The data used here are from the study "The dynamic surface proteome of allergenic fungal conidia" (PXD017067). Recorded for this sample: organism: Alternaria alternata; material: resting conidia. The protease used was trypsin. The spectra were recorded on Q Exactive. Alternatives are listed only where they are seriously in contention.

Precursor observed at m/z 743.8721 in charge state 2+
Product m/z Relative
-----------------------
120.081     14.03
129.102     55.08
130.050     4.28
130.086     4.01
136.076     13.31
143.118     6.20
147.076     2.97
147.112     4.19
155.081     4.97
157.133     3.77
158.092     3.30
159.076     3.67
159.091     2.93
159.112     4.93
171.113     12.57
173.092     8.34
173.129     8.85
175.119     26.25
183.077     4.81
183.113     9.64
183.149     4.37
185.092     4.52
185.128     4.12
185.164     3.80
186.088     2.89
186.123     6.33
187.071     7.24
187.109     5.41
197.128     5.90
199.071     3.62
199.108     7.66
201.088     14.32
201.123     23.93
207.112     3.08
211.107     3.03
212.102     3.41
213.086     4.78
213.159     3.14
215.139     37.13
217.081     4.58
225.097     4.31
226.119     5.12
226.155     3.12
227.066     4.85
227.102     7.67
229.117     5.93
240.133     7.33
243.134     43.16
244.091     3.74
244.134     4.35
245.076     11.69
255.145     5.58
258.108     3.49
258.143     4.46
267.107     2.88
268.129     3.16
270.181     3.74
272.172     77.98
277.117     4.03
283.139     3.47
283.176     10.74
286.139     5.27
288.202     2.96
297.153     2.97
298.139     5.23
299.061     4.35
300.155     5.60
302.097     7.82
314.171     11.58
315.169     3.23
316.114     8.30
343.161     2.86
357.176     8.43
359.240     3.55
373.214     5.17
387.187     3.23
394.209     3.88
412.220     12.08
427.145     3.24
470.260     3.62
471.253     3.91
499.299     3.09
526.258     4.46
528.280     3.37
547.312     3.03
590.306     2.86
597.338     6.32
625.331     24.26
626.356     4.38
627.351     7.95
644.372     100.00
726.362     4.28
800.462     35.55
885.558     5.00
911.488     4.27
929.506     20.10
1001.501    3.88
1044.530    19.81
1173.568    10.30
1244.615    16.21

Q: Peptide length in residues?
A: Length: 14 residues.

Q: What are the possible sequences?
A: LEAEDEGVPSTAIR (very strong)

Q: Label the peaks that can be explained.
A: 175.119 y1, 288.202 y2, 359.240 y3, 644.372 y6, 800.462 y8, 929.506 y9, 1044.530 y10, 1173.568 y11, 1244.615 y12, 243.134 b2, 314.171 b3, 158.092 y1-NH3, 626.356 y6-H2O, 627.351 y6-NH3, 911.488 y9-H2O, 215.139 a2, 268.129 internal-EGV-H2O, 286.139 internal-EGV, 302.097 internal-DEG, 316.114 internal-AED, 357.176 internal-PSTA, 470.260 internal-PSTAI

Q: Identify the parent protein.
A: Cyclin-dependent kinase 1 (CC77DRAFT_1002686, A0A177D331, Alternaria alternata), residues 39 to 52; number of other genes with the same peptide: 4.

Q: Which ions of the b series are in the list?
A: b2 and b3.

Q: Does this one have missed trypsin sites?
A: Missed cleavages: none.

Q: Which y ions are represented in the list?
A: y1, y2, y3, y6, y8, y9, y10, y11 and y12.